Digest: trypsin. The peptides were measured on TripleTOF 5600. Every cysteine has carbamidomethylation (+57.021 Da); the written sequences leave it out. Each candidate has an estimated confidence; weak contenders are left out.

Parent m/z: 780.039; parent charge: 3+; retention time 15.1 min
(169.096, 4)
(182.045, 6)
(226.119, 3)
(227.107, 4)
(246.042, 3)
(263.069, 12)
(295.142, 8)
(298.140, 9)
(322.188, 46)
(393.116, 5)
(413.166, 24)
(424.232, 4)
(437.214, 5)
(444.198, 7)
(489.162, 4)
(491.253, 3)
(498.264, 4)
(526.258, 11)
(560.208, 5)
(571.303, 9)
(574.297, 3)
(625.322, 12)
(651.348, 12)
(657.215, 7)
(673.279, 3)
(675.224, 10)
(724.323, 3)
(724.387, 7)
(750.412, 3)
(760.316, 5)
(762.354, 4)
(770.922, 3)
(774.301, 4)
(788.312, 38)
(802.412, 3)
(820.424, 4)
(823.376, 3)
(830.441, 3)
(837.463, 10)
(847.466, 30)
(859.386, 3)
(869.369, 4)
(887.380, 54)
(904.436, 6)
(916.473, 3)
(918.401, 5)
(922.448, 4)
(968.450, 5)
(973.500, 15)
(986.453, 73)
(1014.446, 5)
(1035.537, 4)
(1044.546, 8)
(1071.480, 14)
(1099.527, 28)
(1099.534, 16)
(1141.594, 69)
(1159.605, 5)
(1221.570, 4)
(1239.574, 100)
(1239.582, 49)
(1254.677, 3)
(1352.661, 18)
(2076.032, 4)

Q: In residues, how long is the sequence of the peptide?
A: The peptide is 21 residues long.

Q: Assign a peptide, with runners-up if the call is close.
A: {"DM[Oxidation]PEADIVVLPAGS[Phospho]PVTLDFR": 0.99}

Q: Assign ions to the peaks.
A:
mz,ion
1239.574,y11
986.453,b9
1141.594,y11-H3PO4
887.380,b8
322.188,y2
788.312,b7
847.466,y7
413.166,internal PEAD
1352.661,y12
1099.534,b10
973.500,y9-H3PO4
1071.480,y9
651.348,y5
625.322,internal PEADIV
263.069,b2
675.224,b6
298.140,internal PEA
571.303,y11-H3PO4^2+
1044.546,y10-H3PO4
657.215,b6-H2O
968.450,b9-H2O
760.316,a7
560.208,b5
393.116,internal PAGS[Phospho]
437.214,y3
922.448,b9-CH4SO
1221.570,y11-H2O
2076.032,y19
169.096,internal PA
869.369,b8-H2O
489.162,b4
424.232,y7^2+
1035.537,b10-CH4SO
226.119,internal PAG
830.441,y7-NH3
859.386,a8
750.412,y6
916.473,y8-H3PO4
823.376,b8-CH4SO
1254.677,y12-H3PO4

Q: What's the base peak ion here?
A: You are looking at y11 at m/z 1239.574, which corresponds to the last 11 residues (PAGSPVTLDFR), charge 1+.

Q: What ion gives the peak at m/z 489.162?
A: The peak at m/z 489.162 is assigned to b4, which represents the first 4 residues (DMPE), charge 1+.